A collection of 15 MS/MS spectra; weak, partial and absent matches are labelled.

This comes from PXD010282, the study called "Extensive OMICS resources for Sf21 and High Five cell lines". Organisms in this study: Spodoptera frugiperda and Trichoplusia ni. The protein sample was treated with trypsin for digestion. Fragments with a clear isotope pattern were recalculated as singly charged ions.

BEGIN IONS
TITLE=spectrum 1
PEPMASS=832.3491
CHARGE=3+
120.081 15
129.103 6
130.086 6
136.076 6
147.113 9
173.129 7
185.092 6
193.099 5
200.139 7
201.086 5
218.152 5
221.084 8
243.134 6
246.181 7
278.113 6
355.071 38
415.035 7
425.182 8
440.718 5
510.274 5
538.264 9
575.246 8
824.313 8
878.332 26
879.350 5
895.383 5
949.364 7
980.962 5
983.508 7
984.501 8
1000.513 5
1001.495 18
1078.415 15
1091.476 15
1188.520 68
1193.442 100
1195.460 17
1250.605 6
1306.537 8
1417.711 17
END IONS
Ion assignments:
147.113,y1 +K
218.152,y2 +A
1091.476,y9
1188.520,y10 +P
575.246,b5
878.332,b8 +MGD
949.364,b9 +A
1078.415,b10 +E
1193.442,b11 +D
1306.537,b12 +I
129.103,y1-H2O
130.086,y1-NH3
200.139,y2-H2O
185.092,int. PS
201.086,int. AE
120.081,imm. F
Interpretation: DRSSEMGDAEDIPSDFFDDFAK as its M+1 isotope (good)
Neutral mass: 2494.025 Da (M+1 peak) | Order not shown by the fragments: D1-E5, M6-D8, S14-F20

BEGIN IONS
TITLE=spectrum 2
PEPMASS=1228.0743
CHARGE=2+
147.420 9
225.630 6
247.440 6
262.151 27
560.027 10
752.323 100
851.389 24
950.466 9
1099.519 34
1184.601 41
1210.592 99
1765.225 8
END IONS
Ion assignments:
262.151,y2 +SR
752.323,y6
851.389,y7 +V
950.466,y8 +V
Interpretation: TIAM(ox)QNTN(deam)GNIVTEVVPYDDSR as its M+1 isotope (tentative); TIAM(ox)QNTNGN(deam)IVTEVVPYDDSR as its M+1 isotope (speculative); TIAM(ox)QN(deam)TNGNIVTEVVPYDDSR as its M+1 isotope (speculative)
Neutral mass: 2454.134 Da (M+1 peak)

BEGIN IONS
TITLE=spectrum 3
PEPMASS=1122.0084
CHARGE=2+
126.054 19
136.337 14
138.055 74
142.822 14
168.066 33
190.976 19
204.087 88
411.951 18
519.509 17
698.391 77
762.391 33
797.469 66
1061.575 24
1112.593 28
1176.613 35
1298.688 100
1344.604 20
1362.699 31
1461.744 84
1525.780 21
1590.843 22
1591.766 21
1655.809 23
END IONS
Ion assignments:
762.391,y7
1061.575,y10 +TVV
1176.613,y11 +D
1362.699,y12 +W
698.391,y7-CH4SO
797.469,y8-CH4SO
1298.688,y12-CH4SO
1461.744,y13-CH4SO
Interpretation: GSEENAEYWDTVVGM(ox)VVQGR as its M+1 isotope (tentative)
Neutral mass: 2242.002 Da (M+1 peak)

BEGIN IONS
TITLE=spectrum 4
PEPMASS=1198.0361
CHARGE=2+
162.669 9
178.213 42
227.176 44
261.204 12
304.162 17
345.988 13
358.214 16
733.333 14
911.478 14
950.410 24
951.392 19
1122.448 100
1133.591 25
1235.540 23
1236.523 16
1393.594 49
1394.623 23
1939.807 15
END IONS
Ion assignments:
304.162,y2 +ER
950.410,y8
1122.448,y10 +GD
1235.540,y11 +I
1393.594,y13 +SA
227.176,b2 +IL
358.214,b3 +M
Interpretation: ILMVDADNESAIGDSEETAEER as its M+1 isotope (good)
Neutral mass: 2394.058 Da (M+1 peak) | Order not shown by the fragments: V4-E9, S10-A11, G13-D14, S15-E20, E21-R22

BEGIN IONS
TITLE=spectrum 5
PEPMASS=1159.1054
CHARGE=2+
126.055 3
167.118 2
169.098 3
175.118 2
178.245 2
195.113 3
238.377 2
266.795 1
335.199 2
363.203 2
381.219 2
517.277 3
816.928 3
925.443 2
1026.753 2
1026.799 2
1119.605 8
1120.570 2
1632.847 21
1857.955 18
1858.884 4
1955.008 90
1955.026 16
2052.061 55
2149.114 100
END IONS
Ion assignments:
175.118,y1 +R
1119.605,y10
1632.847,y15
816.928,y15++
1857.955,y18 +PGA
1955.008,y19 +P
2052.061,y20 +P
2149.114,y21 +P
169.098,b2 +PA
363.203,b4 +PP
167.118,int. PP-CO
195.113,int. PP
517.277,int. PPPPGA
Interpretation: PAPPPPGAPLSTDSSTISLLQDR (good)
Neutral mass: 2316.196 Da | Order not shown by the fragments: P1-A2, P6-A8, P9-D13, S14-D22

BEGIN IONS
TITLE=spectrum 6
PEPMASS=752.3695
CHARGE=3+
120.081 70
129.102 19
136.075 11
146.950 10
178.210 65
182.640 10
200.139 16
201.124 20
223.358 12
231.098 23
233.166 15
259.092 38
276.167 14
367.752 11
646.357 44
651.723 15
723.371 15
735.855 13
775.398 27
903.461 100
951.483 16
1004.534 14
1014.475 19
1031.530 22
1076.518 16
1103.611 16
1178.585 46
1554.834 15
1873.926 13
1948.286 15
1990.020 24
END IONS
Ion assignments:
276.167,y2 +TR
646.357,y5 +LQE
775.398,y6 +E
903.461,y7 +Q
1031.530,y8 +Q
1178.585,y9 +F
259.092,b2 +EE
1076.518,b9
1014.475,y8-NH3
231.098,a2
201.124,int. LS
120.081,imm. F
Interpretation: EELSFKDQVFQQELQETR as its M+1 isotope (good)
Neutral mass: 2254.087 Da (M+1 peak) | Order not shown by the fragments: L3-V9, L14-E16, T17-R18

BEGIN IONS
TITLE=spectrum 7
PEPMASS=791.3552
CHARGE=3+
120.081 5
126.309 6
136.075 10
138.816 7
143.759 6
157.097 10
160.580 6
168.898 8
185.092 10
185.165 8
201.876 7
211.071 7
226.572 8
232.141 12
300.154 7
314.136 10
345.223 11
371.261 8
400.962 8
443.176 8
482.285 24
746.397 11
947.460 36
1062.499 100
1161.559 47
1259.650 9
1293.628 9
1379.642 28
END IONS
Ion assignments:
232.141,y2 +GR
345.223,y3 +I
482.285,y4 +H
746.397,y6 +TY
947.460,y8 +SN
1062.499,y9 +D
1161.559,y10 +V
1379.642,y12 +SM
157.097,int. PS-CO
185.092,int. PS
314.136,int. PSE
443.176,int. PSEE
136.075,imm. Y
Interpretation: IDPSEETGYSMVDSNTYHIGR as its M+1 isotope (good)
Neutral mass: 2371.044 Da (M+1 peak) | Order not shown by the fragments: I1-Y9, S10-M11, S14-N15, T16-Y17, G20-R21

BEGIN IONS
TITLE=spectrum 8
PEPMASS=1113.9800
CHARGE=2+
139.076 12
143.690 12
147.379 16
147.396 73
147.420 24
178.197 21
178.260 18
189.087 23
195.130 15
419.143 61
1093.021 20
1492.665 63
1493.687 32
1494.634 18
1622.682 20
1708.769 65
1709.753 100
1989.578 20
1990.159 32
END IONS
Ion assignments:
1492.665,y13
1708.769,y15 +SE
189.087,b2 +ST
419.143,b4 +DD
Interpretation: STDDVSESEYSGSMRPSTYK as its M+1 isotope (tentative)
Neutral mass: 2225.945 Da (M+1 peak)

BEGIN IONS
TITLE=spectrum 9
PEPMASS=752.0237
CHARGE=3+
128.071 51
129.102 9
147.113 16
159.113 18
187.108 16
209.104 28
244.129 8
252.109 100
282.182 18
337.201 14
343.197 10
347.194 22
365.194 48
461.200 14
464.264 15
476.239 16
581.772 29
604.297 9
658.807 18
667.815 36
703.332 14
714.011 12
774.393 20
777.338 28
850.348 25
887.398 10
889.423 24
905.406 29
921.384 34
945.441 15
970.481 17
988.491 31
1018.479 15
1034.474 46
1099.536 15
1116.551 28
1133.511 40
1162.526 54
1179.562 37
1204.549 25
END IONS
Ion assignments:
147.113,y1 +K
347.194,y3 +AE
476.239,y4 +E
604.297,y5 +Q
774.393,y7 +GL
889.423,y8 +D
988.491,y9 +V
1116.551,y10 +Q
945.441,y16++
714.011,y18+++ +HL
252.109,b2 +(carb)-AH
365.194,b3 +L
464.264,b4 +V
129.102,y1-H2O
970.481,y9-H2O
1099.536,y10-NH3
887.398,y15-NH3++
337.201,a3
Interpretation: (carb)-AHLVFDM(ox)HQQVDGLQEAEK (fair)
Neutral mass: 2253.049 Da

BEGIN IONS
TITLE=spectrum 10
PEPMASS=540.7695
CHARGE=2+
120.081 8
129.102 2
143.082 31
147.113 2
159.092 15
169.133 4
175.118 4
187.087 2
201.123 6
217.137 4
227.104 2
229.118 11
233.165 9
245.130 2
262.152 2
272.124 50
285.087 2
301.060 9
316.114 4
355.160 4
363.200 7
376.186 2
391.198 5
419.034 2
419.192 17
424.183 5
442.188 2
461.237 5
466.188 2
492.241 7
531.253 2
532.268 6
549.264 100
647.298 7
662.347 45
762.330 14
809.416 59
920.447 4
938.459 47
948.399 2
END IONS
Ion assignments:
175.118,y1 +R
262.152,y2 +S
363.200,y3 +T
492.241,y4 +E
549.264,y5 +G
662.347,y6 +I
809.416,y7 +F
938.459,y8 +E
143.082,b1 +(carb)-V
272.124,b2 +E
419.192,b3 +F
531.253,y5-H2O
920.447,y8-H2O
391.198,a3
120.081,imm. F
Interpretation: (carb)-VEFIGETSR (good)
Neutral mass: 1079.524 Da | Order not shown by the fragments: none

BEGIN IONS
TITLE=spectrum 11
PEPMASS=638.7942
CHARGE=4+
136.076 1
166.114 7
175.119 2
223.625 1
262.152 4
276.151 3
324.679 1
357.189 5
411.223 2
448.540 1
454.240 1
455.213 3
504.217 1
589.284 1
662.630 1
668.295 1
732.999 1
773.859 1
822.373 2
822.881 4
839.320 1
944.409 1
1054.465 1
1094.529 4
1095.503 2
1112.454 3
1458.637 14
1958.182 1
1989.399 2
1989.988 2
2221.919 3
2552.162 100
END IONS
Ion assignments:
175.119,y1 +R
166.114,y2++ +R
223.625,y3++ +D
455.213,y8++
448.540,y11+++ +RYN(deam)
1458.637,y12 +D
357.189,b3 +AER
454.240,b4 +P
276.151,b5++ +P
324.679,b6++ +P
1094.529,b10
822.373,b14++
2221.919,b20
504.217,y9-NH3++
944.409,y16-NH3++
2552.162,precursor
136.076,imm. Y
822.881,b14++ isotope
Interpretation: AERPPPPAYDDRYN(deam)GYGGEDRR (good)
Neutral mass: 2551.148 Da | Order not shown by the fragments: A1-R3, P7-D10, R12-N14, G15-E19

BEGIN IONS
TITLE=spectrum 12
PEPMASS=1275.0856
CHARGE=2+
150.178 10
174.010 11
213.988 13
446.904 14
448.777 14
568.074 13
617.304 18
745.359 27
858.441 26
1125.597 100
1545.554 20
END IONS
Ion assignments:
617.304,y5
745.359,y6 +Q
858.441,y7 +I
1125.597,y10 +PAV
Interpretation: MSSSVQQDTSEQDPAVIQANEQR as its M+1 isotope (tentative)
Neutral mass: 2548.157 Da (M+1 peak)

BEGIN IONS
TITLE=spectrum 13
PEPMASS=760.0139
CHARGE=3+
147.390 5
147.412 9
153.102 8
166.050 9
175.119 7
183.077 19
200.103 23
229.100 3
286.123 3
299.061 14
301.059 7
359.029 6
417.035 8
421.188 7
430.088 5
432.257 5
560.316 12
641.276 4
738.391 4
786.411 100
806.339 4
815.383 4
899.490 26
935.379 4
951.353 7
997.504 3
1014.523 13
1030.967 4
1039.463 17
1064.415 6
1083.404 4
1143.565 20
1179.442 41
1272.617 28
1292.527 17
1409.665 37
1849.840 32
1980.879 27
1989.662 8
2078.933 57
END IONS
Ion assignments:
175.119,y1 +R
432.257,y4 +GSL
560.316,y5 +Q
786.411,y7 +PE
899.490,y8 +I
1014.523,y9 +D
1143.565,y10 +E
1272.617,y11 +E
1409.665,y12 +H
815.383,y14++ +GY
1849.840,y16 +GY
1980.879,y17 +M
1039.463,y18++ +P
200.103,b2 +AQ
997.504,y9-NH3
183.077,b2-NH3
229.100,int. PM
286.123,int. PMG
Interpretation: AQPMGYGYHEEDIPEQGSLR as its M+1 isotope (firm)
Neutral mass: 2277.020 Da (M+1 peak) | Order not shown by the fragments: A1-Q2, G5-Y6, G7-Y8, P14-E15, G17-L19

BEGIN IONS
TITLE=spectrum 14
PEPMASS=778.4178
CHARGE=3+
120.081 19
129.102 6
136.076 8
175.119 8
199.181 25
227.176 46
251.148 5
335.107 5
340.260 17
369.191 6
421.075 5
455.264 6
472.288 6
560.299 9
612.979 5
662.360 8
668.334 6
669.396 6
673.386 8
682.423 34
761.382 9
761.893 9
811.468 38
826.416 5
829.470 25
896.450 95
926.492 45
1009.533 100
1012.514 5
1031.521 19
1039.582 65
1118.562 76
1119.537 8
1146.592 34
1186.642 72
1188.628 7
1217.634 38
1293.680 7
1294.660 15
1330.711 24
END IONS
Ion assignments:
175.119,y1 +R
472.288,y4 +PTV
682.423,y6 +PI
811.468,y7 +E
926.492,y8 +D
1039.582,y9 +L
1186.642,y10 +F
662.360,y11++ +H
369.191,b3 +RPD
668.334,b6 +VAE
896.450,b8 +ID
1009.533,b9 +L
1146.592,b10 +H
1293.680,b11 +F
761.382,b13++ +LD
455.264,y4-NH3
1031.521,y18-NH3++
120.081,imm. F
Interpretation: RPDVAEIDLHFLDEPIPTVR as its M+1 isotope (firm)
Neutral mass: 2332.232 Da (M+1 peak) | Order not shown by the fragments: R1-D3, V4-E6, I7-D8, P15-I16, P17-V19

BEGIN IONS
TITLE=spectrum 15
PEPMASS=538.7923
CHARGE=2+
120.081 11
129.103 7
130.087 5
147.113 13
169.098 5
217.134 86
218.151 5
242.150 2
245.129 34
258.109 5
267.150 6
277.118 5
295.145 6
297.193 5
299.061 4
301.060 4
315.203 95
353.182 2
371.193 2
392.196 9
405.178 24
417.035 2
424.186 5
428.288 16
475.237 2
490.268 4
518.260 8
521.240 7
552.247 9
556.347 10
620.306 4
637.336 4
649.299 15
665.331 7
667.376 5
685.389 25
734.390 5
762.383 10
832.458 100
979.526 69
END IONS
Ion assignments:
147.113,y1 +K
218.151,y2 +A
315.203,y3 +P
428.288,y4 +L
556.347,y5 +Q
685.389,y6 +E
832.458,y7 +F
979.526,y8 +F
490.268,y8++
245.129,b2 +PF
392.196,b3 +F
521.240,b4 +E
649.299,b5 +Q
762.383,b6 +L
129.103,y1-H2O
130.087,y1-NH3
297.193,y3-H2O
667.376,y6-H2O
217.134,a2
734.390,a6
169.098,int. PA
242.150,int. QL
258.109,int. EQ
267.150,int. FF-CO
277.118,int. FE
295.145,int. FF
353.182,int. EQL-H2O
371.193,int. EQL
405.178,int. FEQ
424.186,int. FFE
518.260,int. FEQL
552.247,int. FFEQ
120.081,imm. F
Interpretation: PFFEQLPAK (firm)
Neutral mass: 1075.570 Da | Peptide ends: one end was not made by the enzyme | Order not shown by the fragments: none